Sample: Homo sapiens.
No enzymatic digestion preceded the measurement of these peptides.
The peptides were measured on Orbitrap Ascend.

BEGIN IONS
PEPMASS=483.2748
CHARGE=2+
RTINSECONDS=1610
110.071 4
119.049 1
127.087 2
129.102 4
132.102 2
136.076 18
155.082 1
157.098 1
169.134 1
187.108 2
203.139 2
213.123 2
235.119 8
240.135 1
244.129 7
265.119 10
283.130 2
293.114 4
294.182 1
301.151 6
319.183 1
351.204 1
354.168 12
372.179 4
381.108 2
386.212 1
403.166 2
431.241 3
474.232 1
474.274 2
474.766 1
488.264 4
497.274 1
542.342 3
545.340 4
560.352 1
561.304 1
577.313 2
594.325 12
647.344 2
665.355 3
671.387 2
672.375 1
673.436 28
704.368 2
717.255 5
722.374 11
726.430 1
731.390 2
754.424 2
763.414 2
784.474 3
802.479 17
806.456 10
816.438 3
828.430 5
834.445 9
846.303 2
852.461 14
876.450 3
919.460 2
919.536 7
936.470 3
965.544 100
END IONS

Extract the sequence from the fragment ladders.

The precursor at m/z 483.2748, charge 2+, has a neutral mass of 964.535 Da.

y ladder as read from the C-terminus, with water plus a proton (19.018) as the base:
y1 132.102: +113.084 = L/I
y2 203.139: +71.037 = A
y(n) 545.340: +342.201 = an unresolved gap
y(n) 673.436: +128.096 = K
y(n) 802.479: +129.043 = E
Gap from the last y ion to MH+: 163.06 = Y

b series, read from the N-terminus, beginning at a proton (1.007):
b2 293.114: +292.107 = a gap, perhaps E + Y
b4 577.313: +284.199 = a gap, perhaps K + R
b6 763.414: +186.101 = a gap, perhaps S + V
b7 834.445: +71.031 = A
Delta (MH+ - H2O - last b): 113.09 = L/I

The complement of y 545.340 lies 156.10 from b 577.313: R

From these steps alone: YEKR(186.101 Da)AL. L stands for leucine or isoleucine, which have the same mass.

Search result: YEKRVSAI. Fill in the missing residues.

The gap of 186.101 is VS, calculated 186.100.
Peptide mass: 964.534 Da (calculated).

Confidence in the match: 99%
Fragment ions:
prec: 965.544
y6: 673.436
Imm-Y: 136.076
y7: 802.479
a7: 806.456
a2: 265.119
b7: 834.445
b2: 293.114
y5: 545.340
y7-18: 784.474
b7-18: 816.438
prec-18(2+): 474.274
y1: 132.102
y2: 203.139
b6: 763.414
b4: 577.313
prec-17(2+): 474.766
Probably mixed in: HPHPPVGPGA [z=2] - b2 235.119, y3 244.129, y4 301.151, b3 372.179, y6 497.274, y7 594.325, b6 665.355, b7 722.374, b9 876.450